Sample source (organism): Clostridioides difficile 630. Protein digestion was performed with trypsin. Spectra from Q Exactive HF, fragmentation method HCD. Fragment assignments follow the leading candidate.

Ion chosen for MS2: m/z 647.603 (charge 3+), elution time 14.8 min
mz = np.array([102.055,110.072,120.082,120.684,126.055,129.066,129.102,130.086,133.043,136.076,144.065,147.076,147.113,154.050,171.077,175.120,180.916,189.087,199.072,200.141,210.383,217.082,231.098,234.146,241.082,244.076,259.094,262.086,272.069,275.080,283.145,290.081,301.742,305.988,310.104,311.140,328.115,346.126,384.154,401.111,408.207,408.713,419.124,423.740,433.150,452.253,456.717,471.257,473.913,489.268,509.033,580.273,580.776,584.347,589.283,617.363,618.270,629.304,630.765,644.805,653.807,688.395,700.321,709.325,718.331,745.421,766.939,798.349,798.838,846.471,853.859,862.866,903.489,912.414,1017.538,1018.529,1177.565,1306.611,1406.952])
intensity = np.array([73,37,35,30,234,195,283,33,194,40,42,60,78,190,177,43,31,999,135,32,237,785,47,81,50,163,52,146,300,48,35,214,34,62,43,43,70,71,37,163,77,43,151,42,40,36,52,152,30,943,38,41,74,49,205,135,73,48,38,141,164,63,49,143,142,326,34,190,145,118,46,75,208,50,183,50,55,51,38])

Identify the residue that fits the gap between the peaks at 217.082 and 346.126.
Delta = 129.044; match: glutamate (E) (residue mass 129.043).

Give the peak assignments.
147.113: y1, 234.146: y2, 489.268: y5, 617.363: y6, 688.395: y7, 745.421: y8, 846.471: y9, 423.740: y9²⁺, 903.489: y10, 452.253: y10²⁺, 1017.538: y11, 1177.565: y12, 589.283: y12²⁺, 1306.611: y13, 653.807: y13²⁺, 718.331: y14²⁺, 798.349: y15²⁺, 862.866: y16²⁺, 217.082: b2, 346.126: b3, 129.102: y1-H2O, 130.086: y1-NH3, 471.257: y5-H2O, 580.273: y12-H2O²⁺, 580.776: y12-NH3²⁺, 644.805: y13-H2O²⁺, 709.325: y14-H2O²⁺, 853.859: y16-H2O²⁺, 199.072: b2-H2O, 328.115: b3-H2O, 189.087: a2, 129.066: internal GA, 200.141: internal AK, 231.098: internal EE-CO, 241.082: internal EE-H2O, 259.094: internal EE, 262.086: internal EC(+57.02)-CO, 272.069: internal EC(+57.02)-H2O, 275.080: internal C(+57.02)N, 290.081: internal EC(+57.02), 401.111: internal EEC(+57.02)-H2O, 419.124: internal EEC(+57.02), 433.150: internal C(+57.02)NGT, 102.055: Imm-E, 133.043: Imm-C(cam)

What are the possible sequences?
SEEC(+57.02)EEC(+57.02)NGTGAKPGTSK
P(correct): 0.99